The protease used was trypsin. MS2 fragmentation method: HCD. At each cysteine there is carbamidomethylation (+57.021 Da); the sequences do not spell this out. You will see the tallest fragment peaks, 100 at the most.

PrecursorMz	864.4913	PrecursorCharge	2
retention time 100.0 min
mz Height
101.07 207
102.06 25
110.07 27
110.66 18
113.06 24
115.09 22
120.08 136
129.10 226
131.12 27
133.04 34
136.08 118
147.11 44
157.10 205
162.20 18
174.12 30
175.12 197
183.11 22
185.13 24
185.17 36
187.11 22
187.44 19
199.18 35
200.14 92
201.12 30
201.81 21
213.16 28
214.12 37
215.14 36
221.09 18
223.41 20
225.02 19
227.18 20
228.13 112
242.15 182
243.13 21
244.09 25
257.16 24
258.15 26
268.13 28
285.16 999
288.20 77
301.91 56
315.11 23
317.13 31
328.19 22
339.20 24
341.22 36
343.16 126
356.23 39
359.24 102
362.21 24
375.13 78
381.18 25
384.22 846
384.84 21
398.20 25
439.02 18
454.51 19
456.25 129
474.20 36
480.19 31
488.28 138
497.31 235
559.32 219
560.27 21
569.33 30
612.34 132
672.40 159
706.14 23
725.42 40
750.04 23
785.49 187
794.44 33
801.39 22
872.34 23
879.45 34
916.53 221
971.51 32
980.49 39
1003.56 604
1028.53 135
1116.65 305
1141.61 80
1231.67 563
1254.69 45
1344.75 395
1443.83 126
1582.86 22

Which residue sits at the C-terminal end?
R = arginine.

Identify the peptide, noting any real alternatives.
- [Carbamyl]-IQVIDISMILAEAIR [0.99]

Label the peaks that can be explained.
{"imm(Q)": 101.07, "imm(E)": 102.06, "a1": 129.10, "b1": 157.10, "y1": 175.12, "IS-H2O internal": 183.11, "LA internal": 185.13, "VI-CO internal": 185.17, "IL-CO internal": 199.18, "QV-CO internal": 200.14, "IS internal": 201.12, "VI internal": 213.16, "IL internal": 227.18, "QV internal": 228.13, "a2": 257.16, "b2-NH3": 268.13, "b2": 285.16, "y2": 288.20, "VID internal": 328.19, "QVI internal": 341.22, "a3": 356.23, "y3": 359.24, "b3": 384.22, "QVID internal": 456.25, "y4": 488.28, "b4": 497.31, "y5": 559.32, "b5": 612.34, "y6": 672.40, "b6": 725.42, "y7": 785.49, "b7-H2O": 794.44, "y8": 916.53, "y9": 1003.56, "y10": 1116.65, "y11": 1231.67, "y12": 1344.75, "y13": 1443.83}

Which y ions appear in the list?
y1, y2, y3, y4, y5, y6, y7, y8, y9, y10, y11, y12 and y13.

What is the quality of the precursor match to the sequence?
Calculation gives m/z 864.4898, hence an error of +1.7 ppm.

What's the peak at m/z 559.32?
What appears at m/z 559.32 is y5, namely the last 5 residues (AEAIR), charge 1+.